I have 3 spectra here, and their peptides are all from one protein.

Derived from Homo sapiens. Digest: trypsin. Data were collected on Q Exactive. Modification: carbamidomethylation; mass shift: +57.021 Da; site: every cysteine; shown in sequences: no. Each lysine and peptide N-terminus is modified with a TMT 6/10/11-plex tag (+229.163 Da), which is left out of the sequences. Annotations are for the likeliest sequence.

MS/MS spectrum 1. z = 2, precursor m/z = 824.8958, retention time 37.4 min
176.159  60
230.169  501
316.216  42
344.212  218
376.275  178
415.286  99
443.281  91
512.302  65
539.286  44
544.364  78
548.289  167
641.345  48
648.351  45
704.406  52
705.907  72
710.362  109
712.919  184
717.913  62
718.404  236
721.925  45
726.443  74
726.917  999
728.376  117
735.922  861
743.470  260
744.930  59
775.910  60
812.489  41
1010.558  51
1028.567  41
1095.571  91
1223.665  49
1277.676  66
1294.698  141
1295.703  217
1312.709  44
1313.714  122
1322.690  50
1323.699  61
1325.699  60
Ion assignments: 376.275 -> y1 +K, 743.470 -> y4 +PNR, 344.212 -> b1 +N, 443.281 -> b2 +V, 726.443 -> y4-NH3, 812.489 -> y5-H3PO4, 512.302 -> b3-H3PO4, 641.345 -> b4-H3PO4, 316.216 -> a1, 415.286 -> a2, 775.910 -> prec-H3PO4(2+), 230.169 -> cleaved tag
Likeliest peptide: NVS[Phospho]ES[Phospho]PNRK
Match probability: 0.99

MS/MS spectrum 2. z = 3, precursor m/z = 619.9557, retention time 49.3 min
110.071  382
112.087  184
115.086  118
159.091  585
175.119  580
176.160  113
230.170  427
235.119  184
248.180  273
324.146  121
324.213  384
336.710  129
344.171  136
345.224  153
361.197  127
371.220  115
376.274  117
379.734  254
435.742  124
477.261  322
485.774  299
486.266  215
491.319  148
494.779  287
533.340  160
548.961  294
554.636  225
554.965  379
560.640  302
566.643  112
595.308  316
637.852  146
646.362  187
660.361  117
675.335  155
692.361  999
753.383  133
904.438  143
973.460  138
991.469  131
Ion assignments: 175.119 -> y1 +R, 361.197 -> y2 +W, 595.308 -> y4 +PH, 692.361 -> y5 +P, 533.340 -> b2 +FR, 345.224 -> b3(2+) +R, 344.171 -> y2-NH3, 675.335 -> y5-NH3, 904.438 -> y7-H3PO4, 336.710 -> b3-NH3(2+), 379.734 -> b4-H3PO4(2+), 235.119 -> internal PH, 324.146 -> internal HW, 110.071 -> imm(H), 112.087 -> imm(R-NH3), 159.091 -> imm(W), 230.170 -> cleaved tag
Likeliest peptide: FRRS[Phospho]ET[Phospho]PPHWR
Match probability: 0.99

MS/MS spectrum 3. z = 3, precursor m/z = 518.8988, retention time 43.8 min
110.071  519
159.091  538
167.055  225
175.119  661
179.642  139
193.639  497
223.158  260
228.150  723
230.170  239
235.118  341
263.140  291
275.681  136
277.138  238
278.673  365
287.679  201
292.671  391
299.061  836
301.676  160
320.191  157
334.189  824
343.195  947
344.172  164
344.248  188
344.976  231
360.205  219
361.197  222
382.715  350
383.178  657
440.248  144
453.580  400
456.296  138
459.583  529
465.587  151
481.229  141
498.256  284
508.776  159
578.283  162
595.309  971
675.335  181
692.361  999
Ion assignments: 175.119 -> y1 +R, 361.197 -> y2 +W, 498.256 -> y3 +H, 595.309 -> y4 +P, 692.361 -> y5 +P, 193.639 -> b1(2+) +R, 277.138 -> b2(2+) +S[Phospho], 344.172 -> y2-NH3, 481.229 -> y3-NH3, 578.283 -> y4-NH3, 675.335 -> y5-NH3, 228.150 -> b2-H3PO4(2+), 292.671 -> b3-H3PO4(2+), 383.178 -> b4-H3PO4(2+), 235.118 -> internal PH, 110.071 -> imm(H), 159.091 -> imm(W), 230.170 -> cleaved tag
Likeliest peptide: RS[Phospho]ET[Phospho]PPHWR
Match probability: 0.99

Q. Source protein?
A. Peptidyl-prolyl cis-trans isomerase G (PPIG, Q13427).

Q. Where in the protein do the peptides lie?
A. FRRSETPPHWR (353-363), RSETPPHWR (355-363), NVSESPNRK (411-419).

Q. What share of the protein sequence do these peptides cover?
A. Coverage = 20/754 residues = 3%.